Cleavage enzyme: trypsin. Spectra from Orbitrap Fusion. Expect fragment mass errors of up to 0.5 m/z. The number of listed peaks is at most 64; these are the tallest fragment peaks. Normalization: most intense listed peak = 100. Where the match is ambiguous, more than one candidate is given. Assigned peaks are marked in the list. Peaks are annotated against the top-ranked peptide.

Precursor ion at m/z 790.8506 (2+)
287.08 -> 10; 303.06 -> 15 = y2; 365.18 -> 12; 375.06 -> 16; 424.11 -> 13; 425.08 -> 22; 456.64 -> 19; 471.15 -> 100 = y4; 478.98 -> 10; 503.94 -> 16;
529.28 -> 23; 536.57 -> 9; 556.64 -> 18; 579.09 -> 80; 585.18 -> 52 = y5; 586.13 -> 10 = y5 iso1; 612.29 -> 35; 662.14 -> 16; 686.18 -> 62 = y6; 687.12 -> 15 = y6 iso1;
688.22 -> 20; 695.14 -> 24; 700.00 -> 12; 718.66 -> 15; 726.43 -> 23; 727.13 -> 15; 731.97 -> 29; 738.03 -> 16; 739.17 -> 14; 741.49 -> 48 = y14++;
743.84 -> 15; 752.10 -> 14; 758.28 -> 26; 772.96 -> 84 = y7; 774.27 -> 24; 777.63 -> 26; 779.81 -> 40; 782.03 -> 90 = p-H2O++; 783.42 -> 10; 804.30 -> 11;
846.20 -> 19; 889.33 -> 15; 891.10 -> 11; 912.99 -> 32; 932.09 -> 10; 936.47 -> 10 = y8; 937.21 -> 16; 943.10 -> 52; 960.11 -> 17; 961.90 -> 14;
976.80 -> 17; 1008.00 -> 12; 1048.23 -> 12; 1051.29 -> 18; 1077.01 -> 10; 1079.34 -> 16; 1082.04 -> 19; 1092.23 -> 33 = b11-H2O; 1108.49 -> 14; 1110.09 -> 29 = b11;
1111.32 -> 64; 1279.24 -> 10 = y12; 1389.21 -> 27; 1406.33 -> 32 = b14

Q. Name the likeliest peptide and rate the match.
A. VSDGDGNYSTNPAQR
How sure: 0.99

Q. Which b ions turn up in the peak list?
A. b11 and b14.